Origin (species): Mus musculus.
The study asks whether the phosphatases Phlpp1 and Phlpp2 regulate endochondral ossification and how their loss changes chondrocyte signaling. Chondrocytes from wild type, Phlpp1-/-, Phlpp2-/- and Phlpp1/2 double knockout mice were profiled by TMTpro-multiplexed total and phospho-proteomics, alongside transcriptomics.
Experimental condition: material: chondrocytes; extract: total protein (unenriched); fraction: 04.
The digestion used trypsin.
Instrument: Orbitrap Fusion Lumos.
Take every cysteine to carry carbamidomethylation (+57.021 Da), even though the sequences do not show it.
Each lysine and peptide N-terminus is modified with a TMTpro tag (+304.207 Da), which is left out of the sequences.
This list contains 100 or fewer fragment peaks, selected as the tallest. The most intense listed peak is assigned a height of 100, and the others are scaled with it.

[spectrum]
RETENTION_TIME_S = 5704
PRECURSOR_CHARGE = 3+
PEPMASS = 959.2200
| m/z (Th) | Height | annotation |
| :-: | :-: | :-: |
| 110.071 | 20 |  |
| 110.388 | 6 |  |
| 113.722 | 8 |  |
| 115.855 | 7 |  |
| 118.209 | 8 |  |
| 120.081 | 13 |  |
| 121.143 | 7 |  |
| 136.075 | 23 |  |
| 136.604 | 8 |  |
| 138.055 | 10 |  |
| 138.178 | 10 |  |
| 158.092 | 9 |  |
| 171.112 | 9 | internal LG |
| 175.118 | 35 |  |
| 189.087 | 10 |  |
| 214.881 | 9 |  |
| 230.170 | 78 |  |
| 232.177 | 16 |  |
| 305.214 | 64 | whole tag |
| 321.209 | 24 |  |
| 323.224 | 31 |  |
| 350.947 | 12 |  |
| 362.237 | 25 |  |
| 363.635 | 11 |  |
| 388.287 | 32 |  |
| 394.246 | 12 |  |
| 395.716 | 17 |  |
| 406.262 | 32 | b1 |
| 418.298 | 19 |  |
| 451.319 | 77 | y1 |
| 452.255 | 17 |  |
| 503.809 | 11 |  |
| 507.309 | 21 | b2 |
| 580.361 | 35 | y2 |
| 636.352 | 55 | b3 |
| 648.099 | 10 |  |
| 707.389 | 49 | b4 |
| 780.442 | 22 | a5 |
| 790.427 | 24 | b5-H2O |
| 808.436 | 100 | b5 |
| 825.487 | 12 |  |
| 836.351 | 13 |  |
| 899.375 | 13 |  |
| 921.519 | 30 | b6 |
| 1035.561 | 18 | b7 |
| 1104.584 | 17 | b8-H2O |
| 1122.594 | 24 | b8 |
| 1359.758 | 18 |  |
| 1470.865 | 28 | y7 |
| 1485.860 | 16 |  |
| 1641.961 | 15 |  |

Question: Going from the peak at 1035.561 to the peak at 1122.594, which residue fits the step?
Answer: The step is 87.033; serine (S) has residue mass 87.032 and matches it.

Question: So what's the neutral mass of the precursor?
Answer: First m/z − 1.00728, then × 3: 2874.638 Da.

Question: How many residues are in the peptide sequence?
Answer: A total of 18 residues.

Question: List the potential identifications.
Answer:
1. TTEATLNSLGISEELKEK (prob. 99%)

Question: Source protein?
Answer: Tyrosine-protein kinase receptor UFO (Axl, Q00993), residues 502 to 519.

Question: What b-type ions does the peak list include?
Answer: b1, b2, b3, b4, b5, b6, b7 and b8.

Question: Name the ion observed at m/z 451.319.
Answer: For m/z 451.319, the assignment is y1: the last residue (K), charge 1+.